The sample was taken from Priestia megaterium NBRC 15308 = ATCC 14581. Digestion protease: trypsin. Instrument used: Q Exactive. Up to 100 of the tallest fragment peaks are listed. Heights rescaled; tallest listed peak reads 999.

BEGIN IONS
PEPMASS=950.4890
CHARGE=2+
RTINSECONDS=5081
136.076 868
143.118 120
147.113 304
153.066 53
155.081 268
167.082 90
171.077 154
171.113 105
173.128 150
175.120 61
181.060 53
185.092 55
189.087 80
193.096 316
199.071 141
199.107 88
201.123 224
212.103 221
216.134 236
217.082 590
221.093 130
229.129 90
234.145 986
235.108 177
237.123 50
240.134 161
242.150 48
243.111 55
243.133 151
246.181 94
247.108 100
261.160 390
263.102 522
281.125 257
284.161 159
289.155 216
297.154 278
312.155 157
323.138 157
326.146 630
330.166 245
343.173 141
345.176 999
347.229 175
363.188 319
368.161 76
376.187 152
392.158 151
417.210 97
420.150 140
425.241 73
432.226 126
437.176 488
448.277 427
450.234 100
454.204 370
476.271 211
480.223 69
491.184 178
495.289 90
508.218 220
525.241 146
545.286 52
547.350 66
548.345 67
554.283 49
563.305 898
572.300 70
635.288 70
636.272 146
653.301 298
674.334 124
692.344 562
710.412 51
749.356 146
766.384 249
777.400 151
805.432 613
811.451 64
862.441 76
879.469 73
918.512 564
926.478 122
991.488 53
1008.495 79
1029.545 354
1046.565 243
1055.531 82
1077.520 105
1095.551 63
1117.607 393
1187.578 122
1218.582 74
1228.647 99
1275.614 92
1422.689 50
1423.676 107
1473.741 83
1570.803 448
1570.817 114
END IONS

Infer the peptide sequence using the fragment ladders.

The precursor has m/z 950.4890 and charge 2+, which gives a neutral mass of 1898.963 Da.

Reading from the C-terminal end, the y series starts at water plus a proton (19.018):
y1 147.113: +128.095 = K
y2 234.145: +87.032 = S
y3 363.188: +129.043 = E
y4 476.271: +113.083 = L/I
y5 563.305: +87.034 = S
y6 692.344: +129.039 = E
y7 805.432: +113.088 = L/I
y8 918.512: +113.080 = L/I
y9 1046.565: +128.053 = Q
y10 1117.607: +71.042 = A
y ion 1473.741: +356.134 = an open gap
y ion 1570.803: +97.062 = P
The gap from the last y ion to the whole peptide (MH+) is 329.17, which corresponds to an open gap

Stepping through the b ions from the N-terminus, beginning from a proton (1.007):
b2 217.082: +216.075 = a gap, perhaps C + L/I, or D + T, or E + S
b3 330.166: +113.084 = L/I
b ion 1095.551: +765.385 = an open gap

From these steps alone: (216.075 Da)LP(356.134 Da)AQLLESLESK. L is written for L/I.

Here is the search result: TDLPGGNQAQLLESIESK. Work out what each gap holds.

TD weighs 216.075, for the gap of 216.075.
GGNQ weighs 356.144, for the gap of 356.134.
Calculated mass 1898.959 Da; observed 1898.963 Da.

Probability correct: 99%
Interpreted peaks: 147.11 (y1), 155.08 (int. PG), 173.13 (int. SI-CO), 189.09 (a2), 199.07 (b2-H2O), 201.12 (int. SI), 212.10 (int. PGG), 216.13 (y2-H2O), 217.08 (b2), 234.15 (y2), 242.15 (int. QL), 243.11 (int. NQ), 243.13 (int. LE), 312.16 (b3-H2O), 326.15 (int. PGGN), 330.17 (b3), 345.18 (y3-H2O), 363.19 (y3), 454.20 (int. PGGNQ), 476.27 (y4), 525.24 (int. PGGNQA), 545.29 (y5-H2O), 563.31 (y5), 674.33 (y6-H2O), 692.34 (y6), 777.40 (y15-NH3²⁺), 805.43 (y7), 918.51 (y8), 1029.55 (y9-NH3), 1046.57 (y9), 1077.52 (b11-H2O), 1095.55 (b11), 1117.61 (y10), 1228.65 (y11-NH3), 1473.74 (y14), 1570.80 (y15)